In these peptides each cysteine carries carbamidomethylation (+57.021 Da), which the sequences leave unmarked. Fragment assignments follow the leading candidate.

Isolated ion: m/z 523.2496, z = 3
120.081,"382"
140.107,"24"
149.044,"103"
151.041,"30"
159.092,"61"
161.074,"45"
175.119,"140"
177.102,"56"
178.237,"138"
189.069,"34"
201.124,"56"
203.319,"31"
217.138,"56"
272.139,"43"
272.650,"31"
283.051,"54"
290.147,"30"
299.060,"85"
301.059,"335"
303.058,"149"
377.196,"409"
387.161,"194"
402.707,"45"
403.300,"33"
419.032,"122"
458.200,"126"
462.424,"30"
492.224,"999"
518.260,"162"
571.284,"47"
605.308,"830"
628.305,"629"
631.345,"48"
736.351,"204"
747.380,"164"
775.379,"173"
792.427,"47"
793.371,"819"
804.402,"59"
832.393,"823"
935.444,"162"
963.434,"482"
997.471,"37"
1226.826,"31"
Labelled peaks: 175.119 is y1; 377.196 is y3; 492.224 is y4; 605.308 is y5; 736.351 is y6; 793.371 is y7; 997.471 is y9; 272.139 is b2; 387.161 is b3; 458.200 is b4; 571.284 is b5; 628.305 is b6; 775.379 is b7; 832.393 is b8; 963.434 is b9; 747.380 is a7; 804.402 is a8; 935.444 is a9; 161.074 is int GM-28; 189.069 is int GM; 120.081 is Imm-F
Putative peptide: DRN(+0.98)ALGFGMIDAMR (prob. 0.99)
Mods: deamidation on N3 | Elemental formula: C65H106N20O21S2 | Theoretical neutral mass: 1566.7283 Da | Precursor error: -0.8 ppm | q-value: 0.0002 | Source protein: Enoyl-CoA hydratase domain-containing protein 2, mitochondrial (LOC113508097, A0A7E5X363) | Residues: 57-70 | Residues the ladder does not order: D1-R2, A12-M13

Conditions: Species in the dataset: Spodoptera frugiperda and Trichoplusia ni. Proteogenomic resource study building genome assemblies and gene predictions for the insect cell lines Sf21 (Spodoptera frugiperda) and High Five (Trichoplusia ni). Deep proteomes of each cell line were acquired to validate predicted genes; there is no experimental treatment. Protease used: trypsin. The software merged each recognised isotope cluster into one peak at charge 1.